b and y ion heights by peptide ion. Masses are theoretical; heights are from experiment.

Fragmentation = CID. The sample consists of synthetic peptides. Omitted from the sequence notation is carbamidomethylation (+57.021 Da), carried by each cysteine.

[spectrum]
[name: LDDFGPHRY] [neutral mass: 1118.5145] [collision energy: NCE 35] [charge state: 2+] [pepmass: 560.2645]
mz	Int.	Annotation
182.08	3	y1
229.12	9	b2
286.65	9	y4++
315.16	11	y5++
338.18	33	y2
344.15	34	b3
388.70	76	y6++
446.21	100	y7++
469.73	67	b8++
475.24	8	y3
491.21	6	b4
503.72	35	y8++
548.24	11	b5
572.29	47	y4
629.32	78	y5
645.29	1	b6
776.38	30	y6
782.35	19	b7
891.41	16	y7
938.45	3	b8
1006.44	4	y8

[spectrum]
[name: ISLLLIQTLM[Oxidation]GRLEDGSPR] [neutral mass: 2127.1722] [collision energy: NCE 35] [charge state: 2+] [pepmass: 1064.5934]
mz	Int.	Annotation
314.21	2	b3
359.20	1	y3
416.23	100	y4
427.29	5	b4
531.25	10	y5
540.38	6	b5
567.27	3	y10++
623.81	2	y11++
653.46	3	b6
660.29	5	y6
674.34	3	y12++
678.41	2	b12++
738.37	4	y13++
773.38	11	y7
781.52	8	b7
799.47	4	b14++
851.45	3	y15++
882.57	10	b8
885.50	4	b16++
929.01	24	b17++
929.48	30	y8
964.54	7	y17++
977.54	21	b18++
986.50	11	y9
995.65	2	b9
1133.54	2	y10
1142.69	1	b10
1199.71	4	b11
1347.67	4	y12
1355.81	4	b12
1468.89	3	b13
1475.73	4	y13
1588.81	1	y14
1597.93	11	b14
1701.90	2	y15
1712.96	69	b15
1769.98	2	b16
1857.02	4	b17
1928.06	1	y17
1954.07	1	b18

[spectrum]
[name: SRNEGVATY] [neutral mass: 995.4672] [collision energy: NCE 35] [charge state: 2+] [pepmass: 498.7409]
mz	Int.	Annotation
182.08	47	y1
244.12	2	b4++
244.14	2	b2
283.13	57	y2
322.16	1	b6++
354.17	50	y3
358.18	4	b3
408.20	65	b8++
453.23	1	y4
455.22	1	y8++
487.23	4	b4
510.26	1	y5
544.25	4	b5
639.30	2	y6
643.32	100	b6
714.35	77	b7
753.34	3	y7
815.40	85	b8

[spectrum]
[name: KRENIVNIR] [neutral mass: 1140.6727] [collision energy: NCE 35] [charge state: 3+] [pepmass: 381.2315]
mz	Int.	Annotation
143.11	1	b2++
175.12	10	y1
207.63	1	b3++
251.16	6	y4++
264.65	2	b4++
285.20	3	b2
288.20	12	y2
321.19	12	b5++
364.72	8	y6++
370.72	35	b6++
402.25	100	y3
414.25	5	b3
427.75	4	b7++
429.25	4	y7++
484.29	5	b8++
501.31	49	y4
507.30	13	y8++
528.29	5	b4
614.40	2	y5
641.37	4	b5
728.44	1	y6
740.44	1	b6
854.48	1	b7

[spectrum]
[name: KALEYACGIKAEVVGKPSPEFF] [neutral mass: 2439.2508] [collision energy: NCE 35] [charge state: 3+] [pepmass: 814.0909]
mz	Int.	Annotation
303.17	1	b5++
313.15	11	y2
313.22	11	b3
338.69	1	b6++
418.70	1	b7++
426.22	1	y7++
442.20	7	y3
442.27	7	b4
447.21	1	b8++
503.75	2	b9++
504.26	1	y9++
539.25	20	y4
567.80	2	b10++
603.32	23	b11++
605.33	9	b5
618.32	2	y11++
626.28	4	y5
653.84	9	y12++
667.84	35	b12++
676.37	17	b6
717.38	54	b13++
717.89	54	y13++
723.33	45	y6
766.91	73	b14++
774.43	3	y14++
795.42	18	b15++
836.40	13	b7
851.43	14	y7
859.47	58	b16++
882.95	4	y16++
893.42	10	b8
908.45	82	y8
918.47	13	y17++
951.51	32	b18++
1000.00	16	y18++
1000.04	16	b19++
1006.50	72	b9
1007.52	100	y9
1064.52	76	y19++
1064.56	76	b20++
1106.59	28	y10
1121.07	40	y20++
1134.60	10	b10
1138.09	23	b21++
1156.59	69	y21++
1205.63	2	b11
1235.63	17	y11
1306.67	19	y12
1334.68	4	b12
1433.75	3	b13
1434.76	6	y13
1532.81	2	b14
1589.84	2	b15
1604.87	1	y15
1717.93	1	b16
1764.90	1	y16

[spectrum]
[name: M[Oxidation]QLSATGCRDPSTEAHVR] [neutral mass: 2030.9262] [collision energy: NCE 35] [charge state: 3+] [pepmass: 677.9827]
mz	Int.	Annotation
274.19	1	y2
276.10	9	b2
306.17	1	y5++
356.69	1	y6++
389.19	13	b3
400.21	1	y7++
411.25	2	y3
448.73	13	y8++
476.22	3	b4
482.28	5	y4
506.25	1	y9++
511.23	2	b9++
547.25	5	b5
568.74	9	b10++
584.30	5	y10++
611.33	4	y5
617.27	3	b11++
664.31	4	y11++
692.82	9	y12++
705.32	1	b7
711.31	1	b13++
712.37	4	y6
743.35	26	y13++
775.83	2	b14++
778.87	27	y14++
799.41	3	y7
811.35	2	b15++
822.38	100	y15++
865.35	1	b8
878.92	56	y16++
879.88	47	b16++
896.46	15	y8
929.41	1	b17++
942.95	7	y17++
1011.49	1	y9
1021.46	1	b9
1136.48	5	b10
1167.59	1	y10
1233.54	1	b11
1320.57	1	b12

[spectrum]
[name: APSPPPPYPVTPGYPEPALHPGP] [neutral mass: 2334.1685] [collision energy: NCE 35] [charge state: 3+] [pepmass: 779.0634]
mz	Int.	Annotation
256.13	1	b3
270.14	1	y3
296.17	1	y6++
344.69	1	y7++
353.18	1	b4
407.20	1	y4
409.21	1	y8++
450.23	1	b5
457.74	20	y9++
520.29	1	y5
539.27	3	y10++
547.29	1	b6
567.78	1	y11++
591.32	1	y6
616.31	100	y12++
644.34	1	b7
666.83	14	y13++
688.38	12	y7
716.37	2	y14++
764.89	7	y15++
807.40	8	b8
817.42	3	y8
904.46	1	b9
914.47	58	y9
943.48	1	y18++
1003.52	9	b10
1033.52	2	b20++
1040.53	1	y20++
1077.54	1	y10
1084.05	1	y21++
1104.57	46	b11
1110.56	2	b22++
1134.56	2	y11
1231.61	5	y12
1258.65	5	b13
1332.66	1	y13
1421.71	6	b14

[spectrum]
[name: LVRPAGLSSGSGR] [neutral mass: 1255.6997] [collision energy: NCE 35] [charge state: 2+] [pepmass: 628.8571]
mz	Int.	Annotation
175.12	1	y1
213.16	3	b2
232.14	1	y2
319.17	1	y3
332.17	1	y7++
354.23	1	b7++
369.26	27	b3
376.19	2	y4
396.20	1	y9++
397.75	1	b8++
441.26	1	b9++
444.73	6	y10++
463.23	3	y5
466.31	1	b4
513.29	2	b11++
522.78	7	y11++
537.35	4	b5
541.80	1	b12++
550.26	7	y6
572.32	4	y12++
594.37	4	b6
663.34	3	y7
707.46	7	b7
720.36	7	y8
791.40	5	y9
794.49	5	b8
881.52	5	b9
888.45	100	y10
938.54	4	b10
1025.57	4	b11
1044.55	1	y11
1082.60	8	b12
1143.62	1	y12

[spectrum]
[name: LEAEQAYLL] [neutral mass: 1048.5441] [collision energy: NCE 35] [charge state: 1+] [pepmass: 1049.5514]
mz	Int.	Annotation
314.17	5	b3
408.25	2	y3
443.21	100	b4
479.29	1	y4
571.27	3	b5
607.34	39	y5
642.31	4	b6
736.39	6	y6
805.37	23	b7
807.42	2	y7
918.46	43	b8
936.47	23	y8

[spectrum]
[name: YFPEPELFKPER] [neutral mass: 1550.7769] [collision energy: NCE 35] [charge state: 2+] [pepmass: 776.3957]
mz	Int.	Annotation
304.16	1	y2
311.14	2	b2
395.23	1	y6++
401.21	5	y3
408.19	1	b3
508.28	29	y8++
529.31	3	y4
537.23	2	b4
572.80	1	y9++
576.29	1	b9++
621.33	100	y10++
634.29	1	b5
676.38	4	y5
689.34	1	b11++
694.86	6	y11++
763.33	1	b6
789.46	3	y6
876.41	1	b7
918.50	1	y7
1015.56	24	y8
1023.48	1	b8
1144.60	1	y9
1151.58	1	b9
1241.65	14	y10
1248.63	1	b10
1377.67	1	b11
1388.72	1	y11

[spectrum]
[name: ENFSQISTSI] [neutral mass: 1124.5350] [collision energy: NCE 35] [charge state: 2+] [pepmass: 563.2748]
mz	Int.	Annotation
219.13	13	y2
244.09	1	b2
320.18	6	y3
391.16	4	b3
407.21	62	y4
478.19	3	b4
520.30	32	y5
606.25	25	b5
648.36	2	y6
719.34	100	b6
735.39	3	y7
806.37	6	b7
882.46	2	y8
907.42	6	b8
994.45	7	b9
996.50	1	y9